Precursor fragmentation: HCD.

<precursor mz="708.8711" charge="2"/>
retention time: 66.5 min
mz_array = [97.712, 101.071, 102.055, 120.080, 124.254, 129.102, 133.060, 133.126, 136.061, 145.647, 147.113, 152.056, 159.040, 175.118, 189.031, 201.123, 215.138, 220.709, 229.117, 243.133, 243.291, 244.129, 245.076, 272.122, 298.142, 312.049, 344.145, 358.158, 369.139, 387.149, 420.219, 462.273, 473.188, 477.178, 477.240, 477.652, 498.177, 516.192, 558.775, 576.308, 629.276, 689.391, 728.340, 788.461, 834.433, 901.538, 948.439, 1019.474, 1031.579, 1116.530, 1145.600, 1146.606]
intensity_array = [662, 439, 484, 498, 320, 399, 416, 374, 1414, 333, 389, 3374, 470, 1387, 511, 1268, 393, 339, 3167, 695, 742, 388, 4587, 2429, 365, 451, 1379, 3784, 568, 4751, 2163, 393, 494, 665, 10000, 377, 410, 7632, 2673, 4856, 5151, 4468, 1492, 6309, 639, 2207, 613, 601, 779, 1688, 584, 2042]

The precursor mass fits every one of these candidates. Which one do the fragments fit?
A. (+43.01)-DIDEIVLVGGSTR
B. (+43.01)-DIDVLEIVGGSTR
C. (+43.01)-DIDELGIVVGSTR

Choose A, (+43.01)-DIDEIVLVGGSTR. How many b and y ions does each candidate match? 14 for A, 10 for B and 10 for C.

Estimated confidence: secure
Fragment annotation:
m/z 102.055: immonium E
m/z 159.040: b1
m/z 175.118: y1
m/z 201.123: int. ID-CO
m/z 215.138: int. EI-CO
m/z 229.117: int. ID
m/z 243.133: int. EI
m/z 244.129: a2
m/z 245.076: int. DE
m/z 272.122: b2
m/z 358.158: int. IDE
m/z 369.139: b3-H2O
m/z 387.149: b3
m/z 420.219: y4
m/z 477.240: y5
m/z 498.177: b4-H2O
m/z 516.192: b4
m/z 576.308: y6
m/z 629.276: b5
m/z 689.391: y7
m/z 728.340: b6
m/z 788.461: y8
m/z 901.538: y9
m/z 1145.600: y11